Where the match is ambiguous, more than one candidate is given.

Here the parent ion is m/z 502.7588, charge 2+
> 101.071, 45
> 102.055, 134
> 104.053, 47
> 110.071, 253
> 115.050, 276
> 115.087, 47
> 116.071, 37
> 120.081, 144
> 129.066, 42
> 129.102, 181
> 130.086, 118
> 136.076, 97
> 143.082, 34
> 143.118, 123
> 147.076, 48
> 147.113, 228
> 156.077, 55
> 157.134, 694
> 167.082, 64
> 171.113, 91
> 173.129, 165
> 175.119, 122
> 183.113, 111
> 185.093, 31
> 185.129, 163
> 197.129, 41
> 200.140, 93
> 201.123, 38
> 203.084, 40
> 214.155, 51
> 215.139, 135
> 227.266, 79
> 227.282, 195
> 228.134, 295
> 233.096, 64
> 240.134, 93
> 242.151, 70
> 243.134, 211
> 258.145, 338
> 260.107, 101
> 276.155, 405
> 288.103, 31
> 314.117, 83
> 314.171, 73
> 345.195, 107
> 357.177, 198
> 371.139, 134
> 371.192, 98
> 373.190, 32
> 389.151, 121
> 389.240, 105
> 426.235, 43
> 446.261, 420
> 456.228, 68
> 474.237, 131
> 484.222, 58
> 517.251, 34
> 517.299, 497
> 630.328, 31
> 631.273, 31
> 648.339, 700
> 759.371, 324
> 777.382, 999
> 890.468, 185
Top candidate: [Carbamyl]-AIEMAGIEK (confidence 0.90)
Explained intensity: 66% | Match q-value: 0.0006 | Observed mass: 1003.503 Da | Residues the ladder does not order: none
Ion assignments:
  101.071 int(AG-CO)
  102.055 imm(E)
  104.053 imm(M)
  115.050 b1
  129.066 int(AG)
  129.102 y1-H2O
  130.086 y1-NH3
  143.118 int(GI-CO)
  147.113 y1
  171.113 int(GI)
  200.140 a2
  203.084 int(MA)
  215.139 int(IE-CO)
  228.134 b2
  242.151 int(AGI)
  243.134 int(IE)
  258.145 y2-H2O
  260.107 int(MAG)
  276.155 y2
  357.177 b3
  371.192 int(AGIE)
  373.190 int(MAGI)
  389.151 int(EMAG)
  389.240 y3
  446.261 y4
  517.299 y5
  630.328 y6-H2O
  648.339 y6
  759.371 y7-H2O
  777.382 y7
  890.468 y8

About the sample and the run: The protease here was trypsin. How were the ions fragmented? By HCD.